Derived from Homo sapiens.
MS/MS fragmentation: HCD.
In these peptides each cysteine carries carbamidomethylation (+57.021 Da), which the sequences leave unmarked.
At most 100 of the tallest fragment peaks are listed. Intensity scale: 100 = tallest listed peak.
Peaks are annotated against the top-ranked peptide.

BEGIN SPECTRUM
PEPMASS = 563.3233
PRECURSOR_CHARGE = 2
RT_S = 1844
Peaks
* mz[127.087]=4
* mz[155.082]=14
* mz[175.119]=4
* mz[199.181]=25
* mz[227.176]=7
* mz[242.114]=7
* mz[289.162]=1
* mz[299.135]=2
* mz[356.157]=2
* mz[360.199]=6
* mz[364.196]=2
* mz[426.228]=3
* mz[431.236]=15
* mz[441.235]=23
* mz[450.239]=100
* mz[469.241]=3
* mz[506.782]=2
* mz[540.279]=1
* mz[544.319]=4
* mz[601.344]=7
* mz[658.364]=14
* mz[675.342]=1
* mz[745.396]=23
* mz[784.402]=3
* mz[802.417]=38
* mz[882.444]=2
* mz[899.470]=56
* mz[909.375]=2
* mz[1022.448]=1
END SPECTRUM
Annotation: 175.119 is y1 +R, 360.199 is y3 +GQ, 431.236 is y4 +A, 544.319 is y5 +I, 601.344 is y6 +G, 658.364 is y7 +G, 745.396 is y8 +S, 802.417 is y9 +G, 899.470 is y10 +P, 450.239 is y10²⁺, 506.782 is y11²⁺ +I, 227.176 is b2 +II, 364.196 is y8-H2O²⁺, 784.402 is y9-H2O, 882.444 is y10-NH3, 441.235 is y10-H2O²⁺, 199.181 is a2, 127.087 is int(PG-CO), 155.082 is int(PG), 242.114 is int(PGS), 299.135 is int(PGSG), 356.157 is int(PGSGG), 469.241 is int(PGSGGI)
Top hit: IIPGSGGIAGQR
Match probability: 99%
Precursor mass error: +1.6 ppm | Intensity explained: 97% | Source protein: Mitochondrial 10-formyltetrahydrofolate dehydrogenase (ALDH1L2, Q3SY69) | Protein positions: 646-657 | Protein's organism: Homo sapiens | Stretches of unproven order: G10-Q11